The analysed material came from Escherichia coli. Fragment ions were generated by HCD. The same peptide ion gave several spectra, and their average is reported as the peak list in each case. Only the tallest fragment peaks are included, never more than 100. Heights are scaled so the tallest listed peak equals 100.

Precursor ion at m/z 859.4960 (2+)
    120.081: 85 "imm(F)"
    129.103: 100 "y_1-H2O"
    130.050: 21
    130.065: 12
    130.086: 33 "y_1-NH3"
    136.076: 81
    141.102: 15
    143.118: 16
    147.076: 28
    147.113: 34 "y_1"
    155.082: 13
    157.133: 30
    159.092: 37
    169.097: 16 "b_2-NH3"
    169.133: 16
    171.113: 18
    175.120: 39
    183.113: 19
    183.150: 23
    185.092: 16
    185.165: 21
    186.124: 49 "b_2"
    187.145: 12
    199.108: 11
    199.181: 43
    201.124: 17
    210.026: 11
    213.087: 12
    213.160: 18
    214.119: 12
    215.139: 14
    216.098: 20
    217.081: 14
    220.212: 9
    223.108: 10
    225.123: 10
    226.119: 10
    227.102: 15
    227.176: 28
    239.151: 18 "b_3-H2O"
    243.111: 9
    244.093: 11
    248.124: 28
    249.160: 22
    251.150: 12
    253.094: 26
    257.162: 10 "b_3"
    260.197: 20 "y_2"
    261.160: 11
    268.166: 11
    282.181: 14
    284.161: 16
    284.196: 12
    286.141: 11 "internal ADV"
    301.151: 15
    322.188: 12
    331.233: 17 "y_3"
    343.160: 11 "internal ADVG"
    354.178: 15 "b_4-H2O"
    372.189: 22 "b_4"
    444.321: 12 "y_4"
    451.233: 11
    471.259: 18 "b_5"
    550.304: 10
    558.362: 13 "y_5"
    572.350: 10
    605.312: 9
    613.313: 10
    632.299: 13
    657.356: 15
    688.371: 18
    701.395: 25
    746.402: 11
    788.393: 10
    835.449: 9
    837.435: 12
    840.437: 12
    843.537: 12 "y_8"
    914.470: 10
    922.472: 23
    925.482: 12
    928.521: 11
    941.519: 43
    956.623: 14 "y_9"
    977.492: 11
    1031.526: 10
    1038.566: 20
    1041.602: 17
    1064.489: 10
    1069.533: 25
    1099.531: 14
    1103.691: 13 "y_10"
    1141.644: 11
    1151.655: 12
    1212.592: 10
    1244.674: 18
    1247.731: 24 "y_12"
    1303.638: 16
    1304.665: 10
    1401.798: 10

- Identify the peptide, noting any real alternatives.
  GKADVGSFITALNLAIK 0.99

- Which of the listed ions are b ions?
  b2, b3, b4 and b5.

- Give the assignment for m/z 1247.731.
  m/z 1247.731 represents y_12, namely the last 12 residues (GSFITALNLAIK), charge 1+.

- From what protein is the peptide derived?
  4-hydroxythreonine-4-phosphate dehydrogenase (pdxA, P19624), residues 307 to 323.